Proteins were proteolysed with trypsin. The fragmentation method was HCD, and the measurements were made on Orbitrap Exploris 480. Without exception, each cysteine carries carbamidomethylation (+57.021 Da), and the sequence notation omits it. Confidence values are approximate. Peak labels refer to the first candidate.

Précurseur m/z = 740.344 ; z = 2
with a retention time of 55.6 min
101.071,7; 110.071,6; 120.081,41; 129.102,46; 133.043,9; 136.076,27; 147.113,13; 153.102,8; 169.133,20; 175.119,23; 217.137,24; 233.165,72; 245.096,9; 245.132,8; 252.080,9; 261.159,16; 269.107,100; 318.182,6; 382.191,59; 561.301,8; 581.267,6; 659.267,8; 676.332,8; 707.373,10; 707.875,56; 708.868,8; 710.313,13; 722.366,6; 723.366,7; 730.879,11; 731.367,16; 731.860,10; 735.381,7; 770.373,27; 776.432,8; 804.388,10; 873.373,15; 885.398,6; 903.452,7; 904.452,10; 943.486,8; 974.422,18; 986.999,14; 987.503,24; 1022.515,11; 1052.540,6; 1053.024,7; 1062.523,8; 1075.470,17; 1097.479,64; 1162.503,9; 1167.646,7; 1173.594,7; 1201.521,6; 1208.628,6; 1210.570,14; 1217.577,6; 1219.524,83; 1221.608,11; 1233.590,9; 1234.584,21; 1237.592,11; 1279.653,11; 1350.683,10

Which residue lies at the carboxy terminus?
It is arginine (R).

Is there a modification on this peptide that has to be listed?
No reportable modification.

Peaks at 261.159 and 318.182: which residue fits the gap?
The gap comes to 57.023. The residue that fits is glycine (G), residue mass 57.021.

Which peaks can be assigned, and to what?
y1+ +R 175.119
y4+ +EYN 581.267
y5+ +E 710.313
y6+ +Y 873.373
y7+ +T 974.422
y8+ +T 1075.470
y9+ +S 1162.503
y10+ +G 1219.524
b2+ +FI 261.159
b3+ +G 318.182
b7+ 770.373
y10-H2O+ 1201.521
a2+ 233.165
Imm-F 120.081
Imm-Y 136.076

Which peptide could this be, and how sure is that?
FIGSTTYEEYNR
How sure: near certain, 99%
Next best: nothing close

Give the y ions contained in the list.
y1, y4, y5, y6, y7, y8, y9 and y10.

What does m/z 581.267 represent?
m/z 581.267 is labelled y4+, which refers to the last 4 residues (EYNR), charge 1+.